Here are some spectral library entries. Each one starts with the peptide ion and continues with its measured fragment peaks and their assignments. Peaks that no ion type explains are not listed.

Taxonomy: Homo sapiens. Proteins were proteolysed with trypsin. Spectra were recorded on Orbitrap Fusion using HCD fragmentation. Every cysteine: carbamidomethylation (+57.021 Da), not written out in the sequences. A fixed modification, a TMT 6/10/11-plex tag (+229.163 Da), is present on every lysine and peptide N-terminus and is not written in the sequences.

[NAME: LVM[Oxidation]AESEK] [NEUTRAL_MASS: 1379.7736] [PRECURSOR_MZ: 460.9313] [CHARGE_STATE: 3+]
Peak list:
230.170 = 1000 "cleaved tag",
442.323 = 901 "b2",
376.276 = 807 "y1",
505.318 = 452 "y2",
592.351 = 413 "y3",
343.254 = 364 "b1",
589.358 = 297 "b3",
525.363 = 157 "b3-CH4SO",
487.308 = 124 "y2-H2O",
660.393 = 123 "b4",
703.375 = 108 "y4-H2O",
721.392 = 94 "y4",
315.259 = 86 "a1"
Conf.: very strong

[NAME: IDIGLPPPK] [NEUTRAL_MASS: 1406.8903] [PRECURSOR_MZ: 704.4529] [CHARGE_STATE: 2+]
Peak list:
667.433 = 1000 "y4",
230.170 = 808 "cleaved tag",
628.386 = 727 "b4",
458.281 = 549 "b2",
741.470 = 538 "b5",
570.381 = 525 "y3",
473.329 = 369 "y2",
376.275 = 349 "y1",
713.475 = 292 "a5",
343.255 = 192 "b1",
315.258 = 146 "a1"
Conf.: very strong

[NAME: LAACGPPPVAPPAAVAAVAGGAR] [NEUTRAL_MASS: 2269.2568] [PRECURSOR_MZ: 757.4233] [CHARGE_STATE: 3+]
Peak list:
702.379 = 1000 "b5",
530.312 = 450 "y6",
1107.625 = 433 "y13",
230.170 = 421 "cleaved tag",
1010.570 = 349 "y12",
175.118 = 261 "y1",
672.378 = 226 "y8",
554.313 = 224 "y13++",
431.244 = 194 "y5",
645.355 = 143 "b4",
842.479 = 130 "y10",
1092.609 = 120 "b9",
771.448 = 115 "y9",
197.128 = 112 "internal-PV",
799.434 = 112 "b6",
913.513 = 111 "y11",
414.290 = 107 "b2",
169.096 = 103 "internal-AP",
240.134 = 100 "internal-PAA",
169.134 = 93 "internal-PV-CO",
337.187 = 89 "internal-APPA",
1178.654 = 87 "y14"
Conf.: very strong

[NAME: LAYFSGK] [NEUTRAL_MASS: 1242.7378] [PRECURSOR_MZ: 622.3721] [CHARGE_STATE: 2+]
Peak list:
230.169 = 1000 "cleaved tag",
376.274 = 329 "y1",
136.075 = 204 "imm. Y",
343.252 = 201 "b1",
414.291 = 182 "b2",
315.259 = 147 "a1",
901.494 = 146 "y6",
520.325 = 140 "y3",
667.401 = 123 "y4",
577.357 = 117 "b3",
830.458 = 102 "y5",
120.081 = 82 "imm. F"
Conf.: strong

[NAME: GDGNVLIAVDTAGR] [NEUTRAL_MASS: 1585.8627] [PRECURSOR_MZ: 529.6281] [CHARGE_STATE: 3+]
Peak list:
573.282 = 1000 "b4",
672.349 = 708 "b5",
404.225 = 474 "y4",
689.358 = 374 "y7",
644.355 = 354 "a5",
175.119 = 326 "y1",
785.436 = 273 "b6",
519.253 = 211 "y5",
618.321 = 209 "y6",
230.169 = 180 "cleaved tag",
802.435 = 176 "y8",
143.118 = 112 "internal-AV-CO",
158.093 = 102 "y1-NH3",
459.238 = 94 "b3",
185.129 = 89 "internal-IA",
171.113 = 80 "internal-AV",
286.148 = 71 "y3-NH3",
215.114 = 63 "y2-NH3",
157.133 = 56 "internal-IA-CO",
402.220 = 54 "b2"
Conf.: very strong